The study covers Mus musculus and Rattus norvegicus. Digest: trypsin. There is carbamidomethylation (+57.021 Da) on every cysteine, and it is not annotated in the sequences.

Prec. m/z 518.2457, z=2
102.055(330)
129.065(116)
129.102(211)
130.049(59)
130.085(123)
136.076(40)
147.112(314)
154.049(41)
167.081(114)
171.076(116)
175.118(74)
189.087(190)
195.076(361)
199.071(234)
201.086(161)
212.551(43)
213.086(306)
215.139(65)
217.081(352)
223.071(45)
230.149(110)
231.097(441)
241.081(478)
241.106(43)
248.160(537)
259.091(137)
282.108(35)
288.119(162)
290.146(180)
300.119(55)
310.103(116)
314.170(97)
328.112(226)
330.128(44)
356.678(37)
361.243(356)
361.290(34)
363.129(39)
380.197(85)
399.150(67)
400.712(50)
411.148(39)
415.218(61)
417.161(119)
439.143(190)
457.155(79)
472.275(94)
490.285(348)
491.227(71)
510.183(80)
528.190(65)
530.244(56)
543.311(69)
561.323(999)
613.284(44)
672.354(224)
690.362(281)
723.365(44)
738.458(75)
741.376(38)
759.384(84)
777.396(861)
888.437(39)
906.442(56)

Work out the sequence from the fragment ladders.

For the precursor at m/z 518.2457 in charge state 2+, the neutral mass is 1034.477 Da.

Reading the y ions from the C-terminus, with water plus a proton (19.018) as the start:
y1 147.112: +128.094 = K
y2 248.160: +101.048 = T
y3 361.243: +113.083 = L/I
y4 490.285: +129.042 = E
y5 561.323: +71.038 = A
y6 690.362: +129.039 = E
y7 777.396: +87.034 = S
y8 906.442: +129.046 = E
How far from the last y ion to MH+? 129.04 = E

Answer: the peptide is EESEAELTK, with calculated mass 1034.477 Da. Note that the steps do not separate L from I.

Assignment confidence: firm, 99%
Fragment annotation: y5 (561.32), y7 (777.40), y2 (248.16), b2-H2O (241.08), a2 (231.10), y3 (361.24), internal ES (217.08), y4 (490.29), a1 (102.06), y1 (147.11), y6 (690.36), internal ES-H2O (199.07), b3-H2O (328.11), y6-H2O (672.35), y1-H2O (129.10), internal ES-CO (189.09), internal SEA (288.12), internal EA (201.09), b2 (259.09), y1-NH3 (130.09), internal ESEA (417.16), y2-H2O (230.15), internal AEL (314.17), y4-H2O (472.28), y7-H2O²⁺ (380.20), y7-H2O (759.38), b4-H2O (457.16), y5-H2O (543.31), internal LT (215.14), b5-H2O (528.19), internal AELT (415.22), y8 (906.44), internal EAE (330.13)